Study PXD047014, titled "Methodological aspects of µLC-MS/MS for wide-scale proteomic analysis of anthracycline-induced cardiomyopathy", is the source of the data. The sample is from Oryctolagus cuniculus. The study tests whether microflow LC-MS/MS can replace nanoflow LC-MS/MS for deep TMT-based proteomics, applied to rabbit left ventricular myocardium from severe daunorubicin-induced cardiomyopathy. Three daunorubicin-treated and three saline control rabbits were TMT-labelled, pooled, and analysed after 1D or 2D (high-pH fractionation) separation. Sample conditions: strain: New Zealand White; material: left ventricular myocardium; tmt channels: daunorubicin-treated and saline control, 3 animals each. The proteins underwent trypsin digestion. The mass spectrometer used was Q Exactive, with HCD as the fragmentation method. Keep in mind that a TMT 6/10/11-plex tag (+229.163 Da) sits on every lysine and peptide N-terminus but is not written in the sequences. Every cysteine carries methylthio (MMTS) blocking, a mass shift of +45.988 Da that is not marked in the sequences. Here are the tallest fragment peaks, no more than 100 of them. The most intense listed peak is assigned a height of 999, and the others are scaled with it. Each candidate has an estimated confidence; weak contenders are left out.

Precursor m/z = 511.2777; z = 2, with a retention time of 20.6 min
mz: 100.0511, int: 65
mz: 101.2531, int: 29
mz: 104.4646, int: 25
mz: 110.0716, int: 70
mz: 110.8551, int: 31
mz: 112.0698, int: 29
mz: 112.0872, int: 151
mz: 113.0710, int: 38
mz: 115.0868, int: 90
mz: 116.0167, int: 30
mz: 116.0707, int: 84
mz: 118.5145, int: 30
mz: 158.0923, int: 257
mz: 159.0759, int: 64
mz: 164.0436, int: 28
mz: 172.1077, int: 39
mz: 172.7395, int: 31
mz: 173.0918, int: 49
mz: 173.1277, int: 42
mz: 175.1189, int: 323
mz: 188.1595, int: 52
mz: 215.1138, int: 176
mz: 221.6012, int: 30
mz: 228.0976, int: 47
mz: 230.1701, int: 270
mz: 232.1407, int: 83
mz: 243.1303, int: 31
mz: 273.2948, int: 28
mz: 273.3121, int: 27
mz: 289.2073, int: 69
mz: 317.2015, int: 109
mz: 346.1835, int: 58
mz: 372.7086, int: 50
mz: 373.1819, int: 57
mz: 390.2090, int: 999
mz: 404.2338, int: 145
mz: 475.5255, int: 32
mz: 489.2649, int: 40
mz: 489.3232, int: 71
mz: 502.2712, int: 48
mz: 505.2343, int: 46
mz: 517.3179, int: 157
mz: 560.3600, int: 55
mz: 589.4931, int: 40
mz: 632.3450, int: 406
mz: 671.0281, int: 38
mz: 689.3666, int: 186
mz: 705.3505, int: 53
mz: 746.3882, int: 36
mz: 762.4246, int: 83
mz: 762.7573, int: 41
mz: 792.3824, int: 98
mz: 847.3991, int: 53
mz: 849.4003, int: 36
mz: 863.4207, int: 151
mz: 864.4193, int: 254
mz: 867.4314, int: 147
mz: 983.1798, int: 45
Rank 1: SSLDGTGR
ID confidence: 99%
Alternatives: nothing close
Chemical formula: C38[13C]4H73N12[15N]O16
Monoisotopic mass: 1020.5403 Da
Precursor mass error: +0.6 ppm
Explained intensity: 63%
Bond coverage: 7 of 7
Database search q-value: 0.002
Organism: Oryctolagus cuniculus
Measured neutral mass: 1020.541 Da
Order taken from the database: none
Peaks accounted for: 175.12 -> y1 | 232.14 -> y2 | 390.21 -> y4 | 505.23 -> y5 | 705.35 -> y7 | 317.20 -> b1 | 404.23 -> b2 | 517.32 -> b3 | 632.35 -> b4 | 689.37 -> b5 | 158.09 -> y1-17 | 215.11 -> y2-17 | 373.18 -> y4-17 | 289.21 -> a1 | 489.32 -> a3 | 502.27 -> parent-18(2+) | 159.08 -> int GT | 112.09 -> immonium R-17 | 230.17 -> tag ion